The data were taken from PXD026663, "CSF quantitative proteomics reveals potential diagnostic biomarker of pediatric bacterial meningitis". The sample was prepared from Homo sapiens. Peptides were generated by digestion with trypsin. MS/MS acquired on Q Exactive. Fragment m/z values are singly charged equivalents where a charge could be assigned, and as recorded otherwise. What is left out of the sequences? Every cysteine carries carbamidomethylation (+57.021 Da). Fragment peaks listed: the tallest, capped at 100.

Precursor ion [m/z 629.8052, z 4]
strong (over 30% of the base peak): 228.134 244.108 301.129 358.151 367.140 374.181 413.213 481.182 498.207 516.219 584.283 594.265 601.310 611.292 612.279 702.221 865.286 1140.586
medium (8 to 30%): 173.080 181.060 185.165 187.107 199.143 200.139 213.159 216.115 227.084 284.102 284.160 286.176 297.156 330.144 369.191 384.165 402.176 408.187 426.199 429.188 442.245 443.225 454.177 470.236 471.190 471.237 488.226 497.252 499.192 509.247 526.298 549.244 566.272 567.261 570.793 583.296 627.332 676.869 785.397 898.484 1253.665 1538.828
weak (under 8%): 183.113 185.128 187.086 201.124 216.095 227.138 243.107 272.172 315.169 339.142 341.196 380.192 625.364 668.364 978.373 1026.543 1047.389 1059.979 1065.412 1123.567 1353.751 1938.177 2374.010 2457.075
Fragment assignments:
m/z 413.213: y3 +HEK
m/z 526.298: y4 +L
m/z 625.364: y5 +V
m/z 785.397: y6 +C
m/z 898.484: y7 +L
m/z 1026.543: y8 +Q
m/z 1140.586: y9 +N
m/z 570.793: y9^2
m/z 1253.665: y10 +L
m/z 627.332: y10^2
m/z 676.869: y11^2 +V
m/z 1538.828: y13 +SV
m/z 702.221: b6
m/z 865.286: b7 +Y
m/z 978.373: b8 +L
m/z 1065.412: b9 +S
m/z 1123.567: y9-NH3
m/z 668.364: y11-NH3^2
m/z 227.084: b2-H2O
m/z 1047.389: b9-H2O
m/z 286.176: internal SVV
m/z 380.192: internal LHE
m/z 516.219: internal NQLC
Best candidate: M[Oxidation]PCAED[Dehydrated]YLSVVLNQLCVLHEK
ID confidence: 0.55
Runners-up: M[Oxidation]PCAE[Dehydrated]DYLSVVLNQLCVLHEK, probability 0.20; MP[Oxidation]CAE[Dehydrated]DYLSVVLNQLCVLHEK, probability 0.10; anything else, probability 0.15
Too few site-determining ions to place the modification firmly.
Protein: Albumin (ALB, P02768)
Location: 470-490
Organism: Homo sapiens
Neutral mass: 2515.192 Da